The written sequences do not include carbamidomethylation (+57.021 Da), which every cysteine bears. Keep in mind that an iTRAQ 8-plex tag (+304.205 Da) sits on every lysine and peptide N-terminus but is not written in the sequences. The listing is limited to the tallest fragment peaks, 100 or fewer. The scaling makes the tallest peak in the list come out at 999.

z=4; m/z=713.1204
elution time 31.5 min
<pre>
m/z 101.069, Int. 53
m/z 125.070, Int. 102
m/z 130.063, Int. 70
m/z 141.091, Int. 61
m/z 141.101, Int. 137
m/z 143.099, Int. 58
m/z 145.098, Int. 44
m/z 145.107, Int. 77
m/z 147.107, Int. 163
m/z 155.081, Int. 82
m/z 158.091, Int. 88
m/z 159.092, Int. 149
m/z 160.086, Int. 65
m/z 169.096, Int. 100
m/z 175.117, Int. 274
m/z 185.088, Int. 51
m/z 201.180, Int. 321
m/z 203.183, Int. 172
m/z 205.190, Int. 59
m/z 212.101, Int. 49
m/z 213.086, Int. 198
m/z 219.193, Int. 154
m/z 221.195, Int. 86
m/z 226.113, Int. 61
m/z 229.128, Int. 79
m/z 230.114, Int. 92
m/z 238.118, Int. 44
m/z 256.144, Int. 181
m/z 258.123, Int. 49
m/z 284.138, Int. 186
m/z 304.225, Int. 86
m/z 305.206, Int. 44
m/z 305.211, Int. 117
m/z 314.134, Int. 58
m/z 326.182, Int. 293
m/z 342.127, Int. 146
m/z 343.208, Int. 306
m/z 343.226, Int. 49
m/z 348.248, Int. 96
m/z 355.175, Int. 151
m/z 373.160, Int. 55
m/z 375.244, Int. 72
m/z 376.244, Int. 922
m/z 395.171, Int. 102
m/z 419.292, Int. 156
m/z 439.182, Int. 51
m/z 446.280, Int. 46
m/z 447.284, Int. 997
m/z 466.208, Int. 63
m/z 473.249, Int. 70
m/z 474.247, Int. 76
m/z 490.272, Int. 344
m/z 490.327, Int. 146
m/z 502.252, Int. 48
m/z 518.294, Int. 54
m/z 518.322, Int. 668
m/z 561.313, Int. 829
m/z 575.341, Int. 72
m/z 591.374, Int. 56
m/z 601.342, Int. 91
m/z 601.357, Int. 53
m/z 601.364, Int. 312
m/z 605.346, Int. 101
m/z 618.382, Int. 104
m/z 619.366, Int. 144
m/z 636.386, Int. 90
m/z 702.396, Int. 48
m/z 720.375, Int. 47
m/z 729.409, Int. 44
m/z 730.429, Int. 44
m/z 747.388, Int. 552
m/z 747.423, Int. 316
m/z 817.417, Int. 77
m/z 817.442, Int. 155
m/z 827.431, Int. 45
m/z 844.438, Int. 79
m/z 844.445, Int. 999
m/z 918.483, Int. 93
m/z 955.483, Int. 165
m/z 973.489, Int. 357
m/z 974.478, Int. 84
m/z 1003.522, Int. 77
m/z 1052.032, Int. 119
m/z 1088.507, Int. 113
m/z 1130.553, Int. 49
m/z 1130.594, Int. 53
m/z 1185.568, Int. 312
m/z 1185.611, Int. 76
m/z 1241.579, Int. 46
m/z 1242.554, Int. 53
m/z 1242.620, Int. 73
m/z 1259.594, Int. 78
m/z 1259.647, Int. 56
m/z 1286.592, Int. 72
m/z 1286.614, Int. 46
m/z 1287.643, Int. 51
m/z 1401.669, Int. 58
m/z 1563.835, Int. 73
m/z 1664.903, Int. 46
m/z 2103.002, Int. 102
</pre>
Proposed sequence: AAATQPDGKDTPDEPWAFPAR (0.99)
Modified residues: only the fixed ones | Elemental formula: C113[13C]14H193N33[15N]2O39 | Mass error: -2.8 ppm | Cleavages seen: 16 of 20 | Taxon: Mus musculus
Identified fragments:
int PA-CO	141.10
y1-NH3	158.09
Imm-W	159.09
int PA	169.10
y1	175.12
int TQ-H2O	212.10
int PD	213.09
y2-NH3	229.13
int TQ	230.11
int PW-CO	256.14
int WA	258.12
int PW	284.14
whole tag	305.21
int DTP	314.13
y3-NH3	326.18
int PDE	342.13
y3	343.21
a1	348.25
int PWA	355.18
b1	376.24
a2	419.29
int PDEP	439.18
b2	447.28
y4-NH3	473.25
y4	490.27
a3	490.33
b3	518.32
y5	561.31
a4	591.37
b4-H2O	601.36
b4	619.37
int DGKD	720.38
b5-H2O	729.41
y6	747.39
b5	747.42
y7-NH3	827.43
y7	844.45
int PDGKDT	918.48
y8-H2O	955.48
y8	973.49
b14^2+	1003.52
b15^2+	1052.03
y9	1088.51
y10	1185.57
y11	1286.61
y12	1401.67
b10	1563.84
b11	1664.90
y16	2103.00

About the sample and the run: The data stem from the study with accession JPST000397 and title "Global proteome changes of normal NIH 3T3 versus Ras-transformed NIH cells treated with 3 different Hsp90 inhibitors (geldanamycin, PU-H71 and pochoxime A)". Source species: Mus musculus. Sample details: material: cultured fibroblast cells; time: 24 h treatment; medium: DMEM with 10% fetal bovine serum; mixed in run: normal NIH-3T3 and Ras-transformed NIH-3T3 cells treated with vehicle (DMSO), geldanamycin, PU-H71 or pochoxime A. Proteins were proteolysed with trypsin. Acquisition was done on TripleTOF 5600.